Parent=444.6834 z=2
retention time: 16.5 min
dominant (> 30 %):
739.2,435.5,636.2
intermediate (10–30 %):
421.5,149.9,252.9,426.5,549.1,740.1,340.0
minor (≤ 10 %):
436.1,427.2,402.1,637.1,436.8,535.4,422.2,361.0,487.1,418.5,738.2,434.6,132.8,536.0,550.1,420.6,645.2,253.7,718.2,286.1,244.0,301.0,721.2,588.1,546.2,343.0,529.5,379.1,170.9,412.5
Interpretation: KGDTFSCM
Probability: 0.98
Other contenders: -
Calculated mass: 887.3517 Da | Share of listed intensity explained: 74% | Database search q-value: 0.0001 | Organism: Homo sapiens | Neutral mass: 887.352 Da | Residues whose order the peaks leave open: K1-T4
Interpreted peaks: 739.2 (b7) | 435.5 (precursor-H2O 2+) | 636.2 (b6) | 149.9 (y1) | 252.9 (y2) | 549.1 (b5) | 740.1 (b7 isotope) | 340.0 (y3) | 402.1 (b4) | 637.1 (b6 isotope) | 487.1 (y4) | 550.1 (b5 isotope)

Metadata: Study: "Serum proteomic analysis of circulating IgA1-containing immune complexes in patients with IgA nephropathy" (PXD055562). The analysed material came from Homo sapiens. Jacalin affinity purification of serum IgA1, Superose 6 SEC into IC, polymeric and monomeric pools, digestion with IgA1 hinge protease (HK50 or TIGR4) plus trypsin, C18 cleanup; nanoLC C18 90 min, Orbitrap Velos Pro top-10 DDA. The protein sample was treated with trypsin for digestion. Instrument for these spectra: LTQ Orbitrap Velos. Fragment tolerance: 0.5 m/z.